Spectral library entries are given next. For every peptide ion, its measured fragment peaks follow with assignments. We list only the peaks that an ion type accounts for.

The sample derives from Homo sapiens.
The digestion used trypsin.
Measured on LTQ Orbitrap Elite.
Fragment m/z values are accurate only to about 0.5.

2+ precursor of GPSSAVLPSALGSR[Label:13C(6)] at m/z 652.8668
325.14(0.03) (y3);382.11(0.05) (b5-H2O);400.14(0.05) (b5);481.23(0.10) (b6-H2O);499.22(0.11) (b6);576.25(0.09) (y12++);594.31(0.17) (b7-H2O);595.40(0.08) (b7-H2O M+1);
612.31(0.36) (b7);643.55(0.22) (parent-H2O++);692.37(0.06) (b8-NH3);693.39(1.00) (y7);694.30(0.10) (y7 M+1);789.53(0.05) (y8-NH3);806.47(0.50) (y8);807.47(0.06) (y8 M+1);
905.53(0.37) (y9);906.50(0.05) (y9 M+1);976.58(0.06) (y10);1063.59(0.03) (y11)
How sure: very strong

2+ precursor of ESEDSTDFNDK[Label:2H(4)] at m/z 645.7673
266.07(0.08) (y2);328.22(0.07) (b3-H2O);380.19(0.16) (y3);443.10(0.21) (b4-H2O);527.35(0.25) (y4);530.22(0.31) (b5-H2O);531.15(0.09) (b5-H2O M+1);636.82(1.00) (parent-H2O++);
743.37(0.37) (y6);744.37(0.08) (y6 M+1);746.33(0.08) (b7-H2O);830.46(0.30) (y7);831.39(0.09) (y7 M+1);893.29(0.08) (b8-H2O);945.47(0.16) (y8);946.47(0.05) (y8 M+1)
How sure: very strong

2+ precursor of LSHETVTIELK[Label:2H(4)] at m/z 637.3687
264.10(0.05) (y2);320.03(0.04) (b3-H2O);338.02(0.06) (b3);375.18(0.03) (y3-H2O);467.17(0.07) (b4);506.31(0.06) (y4);528.51(0.09) (y9-H2O++);537.25(1.00) (y9++);
580.90(0.26) (y10++);607.24(0.07) (y5);628.27(0.63) (parent-H2O++);807.46(0.18) (y7);808.46(0.04) (y7 M+1);881.55(0.03) (b8);936.51(0.18) (y8);937.68(0.09) (y8 M+1);
992.48(0.03) (b9-H2O);1010.46(0.11) (b9);1011.48(0.06) (b9 M+1);1073.71(0.03) (y9);1123.54(0.03) (b10)
How sure: very strong

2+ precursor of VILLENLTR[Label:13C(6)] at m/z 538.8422
181.11(0.05) (y1);185.12(0.14) (a2);213.08(0.25) (b2);282.14(0.14) (y2);326.25(0.22) (b3);395.25(0.05) (y3);411.37(0.10) (a4);432.77(0.24) (y7++);
439.35(0.15) (b4);509.41(0.20) (y4);530.04(0.42) (parent-H2O++);638.47(0.49) (y5);751.51(0.44) (y6);778.58(0.07) (b7-NH3);795.57(0.08) (b7);864.61(1.00) (y7);
865.68(0.12) (y7 M+1)
How sure: very strong